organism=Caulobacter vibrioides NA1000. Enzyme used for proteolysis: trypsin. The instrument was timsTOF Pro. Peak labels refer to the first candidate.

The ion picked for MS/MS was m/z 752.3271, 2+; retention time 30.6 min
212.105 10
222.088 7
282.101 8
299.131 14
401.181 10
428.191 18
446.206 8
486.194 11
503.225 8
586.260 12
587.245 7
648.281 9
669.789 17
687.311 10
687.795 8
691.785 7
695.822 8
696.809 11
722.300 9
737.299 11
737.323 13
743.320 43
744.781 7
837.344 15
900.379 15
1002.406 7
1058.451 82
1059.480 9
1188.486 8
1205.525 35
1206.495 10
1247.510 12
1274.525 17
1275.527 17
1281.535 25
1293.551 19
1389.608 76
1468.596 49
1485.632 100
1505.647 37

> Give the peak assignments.
b2: 212.11
b3: 299.13
int RDE: 401.18
b4-H2O: 428.19
b4: 446.21
b5-NH3: 486.19
b5: 503.23
b6-H2O: 586.26
b6-NH3: 587.25
b12²⁺: 669.79
y6: 737.32
precursor-H2O²⁺: 743.32
y7: 900.38
y9: 1058.45
y10-NH3: 1188.49
y10: 1205.53
y11-H2O: 1274.53
y11-NH3: 1275.53
b11: 1281.54
y12: 1389.61

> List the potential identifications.
NPSFGTYRDENGF (firm, 99%)